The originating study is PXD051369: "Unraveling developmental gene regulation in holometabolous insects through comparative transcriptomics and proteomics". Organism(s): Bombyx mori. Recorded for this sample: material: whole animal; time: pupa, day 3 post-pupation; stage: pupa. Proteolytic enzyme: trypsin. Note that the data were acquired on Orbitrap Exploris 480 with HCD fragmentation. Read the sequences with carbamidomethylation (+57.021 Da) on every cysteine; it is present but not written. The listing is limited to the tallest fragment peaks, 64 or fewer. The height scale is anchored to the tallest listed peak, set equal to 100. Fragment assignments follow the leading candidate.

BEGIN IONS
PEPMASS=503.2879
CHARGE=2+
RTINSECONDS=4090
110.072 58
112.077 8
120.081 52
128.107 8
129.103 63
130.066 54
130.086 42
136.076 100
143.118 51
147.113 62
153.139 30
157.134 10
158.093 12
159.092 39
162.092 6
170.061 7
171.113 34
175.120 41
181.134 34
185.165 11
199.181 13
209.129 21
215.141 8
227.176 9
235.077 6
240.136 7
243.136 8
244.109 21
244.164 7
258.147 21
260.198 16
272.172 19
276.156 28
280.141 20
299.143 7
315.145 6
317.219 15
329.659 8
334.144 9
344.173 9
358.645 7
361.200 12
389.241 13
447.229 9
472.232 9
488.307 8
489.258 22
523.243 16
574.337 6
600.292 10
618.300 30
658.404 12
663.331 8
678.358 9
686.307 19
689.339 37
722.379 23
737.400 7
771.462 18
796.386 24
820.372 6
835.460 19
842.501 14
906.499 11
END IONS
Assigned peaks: 147.113 is y1 +K | 276.156 is y2 +E | 389.241 is y3 +L | 488.307 is y4 +V | 722.379 is y6 +SM[+15.9949] | 835.460 is y7 +L | 906.499 is y8 +A | 171.113 is b2 +VA | 129.103 is y1-H2O | 130.086 is y1-NH3 | 258.147 is y2-H2O | 771.462 is y7-CH4SO | 842.501 is y8-CH4SO | 143.118 is a2 | 334.144 is SM[+15.9949]V internal | 447.229 is LSM[+15.9949]V internal
Hits:
#1 VALSM[+15.9949]VLEK, probability 99%
Modifications: oxidation on M5; Formula: C44H80N10O14S; Matched intensity: 32%; Cleavages seen: 7 of 8; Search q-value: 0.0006; Organism: Bombyx mori; Precursor neutral mass: 1004.561 Da